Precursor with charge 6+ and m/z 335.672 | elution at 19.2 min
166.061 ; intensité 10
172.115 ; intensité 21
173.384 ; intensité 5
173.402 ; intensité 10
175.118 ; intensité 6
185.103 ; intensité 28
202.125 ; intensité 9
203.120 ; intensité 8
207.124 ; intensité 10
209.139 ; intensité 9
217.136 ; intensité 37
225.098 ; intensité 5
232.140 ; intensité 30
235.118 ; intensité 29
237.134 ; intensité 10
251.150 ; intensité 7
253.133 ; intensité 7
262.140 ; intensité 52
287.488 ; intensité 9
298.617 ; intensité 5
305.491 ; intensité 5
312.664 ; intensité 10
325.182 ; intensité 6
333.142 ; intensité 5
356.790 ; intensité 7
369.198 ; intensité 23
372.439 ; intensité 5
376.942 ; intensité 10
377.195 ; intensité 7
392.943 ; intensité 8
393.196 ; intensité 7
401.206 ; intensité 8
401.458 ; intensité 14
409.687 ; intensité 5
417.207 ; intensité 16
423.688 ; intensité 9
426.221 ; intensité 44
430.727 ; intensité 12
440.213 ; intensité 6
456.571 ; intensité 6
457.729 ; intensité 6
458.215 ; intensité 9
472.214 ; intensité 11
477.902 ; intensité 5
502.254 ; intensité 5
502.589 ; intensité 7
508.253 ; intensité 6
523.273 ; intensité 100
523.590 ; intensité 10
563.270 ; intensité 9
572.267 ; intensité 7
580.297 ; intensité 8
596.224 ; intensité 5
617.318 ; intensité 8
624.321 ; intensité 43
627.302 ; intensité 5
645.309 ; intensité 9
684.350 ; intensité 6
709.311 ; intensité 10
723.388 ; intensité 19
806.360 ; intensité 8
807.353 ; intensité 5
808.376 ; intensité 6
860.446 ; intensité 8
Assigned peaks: y1 175.118 | y2 232.140 | y3 369.198 | y3²⁺ 185.103 | y4 426.221 | y5 523.273 | y5²⁺ 262.140 | y6 624.321 | y6²⁺ 312.664 | y7 723.388 | y8 860.446 | y8²⁺ 430.727 | y8³⁺ 287.488 | y9³⁺ 325.182 | y13³⁺ 477.902 | y14³⁺ 523.590 | a2 203.120 | internal PH-CO 207.124 | internal HV-CO 209.139 | internal HS 225.098 | internal PH 235.118 | internal HV 237.134 | internal HL 251.150
Top hit: VMLPHSSM[Oxidation]HLHVTPGHGR
Certainty: moderate, 65%
Next best: VM[Oxidation]LPHSSMHLHVTPGHGR (very low, 30%)
Localization is not certain.
Protein's organism: Ferrimicrobium acidiphilum

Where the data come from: Source organism: Ferrimicrobium acidiphilum DSM 19497. The sample: run type: fraction series; strain: DSM 19497; material: cells; fraction: basic reverse phase fraction 11. Proteins were digested with trypsin. Which instrument and fragmentation? Orbitrap Fusion and HCD.